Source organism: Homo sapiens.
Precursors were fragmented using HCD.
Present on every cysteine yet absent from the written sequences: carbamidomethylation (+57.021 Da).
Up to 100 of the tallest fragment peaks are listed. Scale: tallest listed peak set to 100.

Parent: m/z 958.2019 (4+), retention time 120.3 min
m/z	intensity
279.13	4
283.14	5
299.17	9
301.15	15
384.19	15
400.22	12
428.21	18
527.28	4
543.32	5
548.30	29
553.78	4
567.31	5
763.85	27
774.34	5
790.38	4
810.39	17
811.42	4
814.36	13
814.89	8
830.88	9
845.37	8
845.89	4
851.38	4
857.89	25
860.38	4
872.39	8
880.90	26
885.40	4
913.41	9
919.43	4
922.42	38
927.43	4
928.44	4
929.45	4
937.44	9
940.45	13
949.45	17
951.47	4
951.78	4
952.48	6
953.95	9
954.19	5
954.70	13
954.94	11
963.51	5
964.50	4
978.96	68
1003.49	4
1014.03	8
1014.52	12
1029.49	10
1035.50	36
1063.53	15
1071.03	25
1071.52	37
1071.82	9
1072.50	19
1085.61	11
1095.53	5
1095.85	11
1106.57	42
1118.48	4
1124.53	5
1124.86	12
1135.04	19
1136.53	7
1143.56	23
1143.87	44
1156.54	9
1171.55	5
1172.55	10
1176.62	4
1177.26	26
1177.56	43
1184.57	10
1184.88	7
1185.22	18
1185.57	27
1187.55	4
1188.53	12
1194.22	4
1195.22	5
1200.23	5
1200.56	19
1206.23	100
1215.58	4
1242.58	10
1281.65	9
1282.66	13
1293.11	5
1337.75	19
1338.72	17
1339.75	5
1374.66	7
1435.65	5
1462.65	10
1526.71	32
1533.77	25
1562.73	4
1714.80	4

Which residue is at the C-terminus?
K (lysine).

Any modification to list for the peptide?
Yep: oxidation on M27.

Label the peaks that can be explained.
- y5, 567.31
- y9, 1072.50
- y13, 1526.71
- y13 2+, 763.85
- y14 2+, 814.36
- y15, 1714.80
- y15 2+, 857.89
- y16 2+, 922.42
- y17 2+, 978.96
- y18 2+, 1035.50
- y19 2+, 1071.03
- y20 2+, 1135.04
- y21 2+, 1184.57
- y28 3+, 1071.82
- y29 3+, 1095.53
- y30 3+, 1124.53
- y33 3+, 1206.23
- b3, 301.15
- b9, 860.38
- b11, 1118.48
- b14, 1462.65
- b16 2+, 845.37
- b17 2+, 880.90
- b18 2+, 937.44
- y16-H2O 2+, 913.41
- b3-H2O, 283.14
- b4-H2O, 384.19
- b17-NH3 2+, 872.39
- b18-H2O 2+, 928.44
- b22-H2O 2+, 1143.56
- precursor-NH3 4+, 953.95
- int. VQA, 299.17
- int. EVQA, 428.21
- y19 2+ isotope, 1071.52
- y30 3+ isotope, 1124.86

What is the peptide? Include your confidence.
NVSTGSAENEEKSEVQAIIESTPELDM[+15.9949]DKDLSGYK
Reliability: almost certain

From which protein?
C-Jun-amino-terminal kinase-interacting protein 4 (SPAG9, O60271), residues 327 to 361.

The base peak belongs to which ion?
m/z 1206.23: y33 3+, the last 33 residues (STGSAENEEKSEVQAIIESTPELDMDKDLSGYK), charge 3+.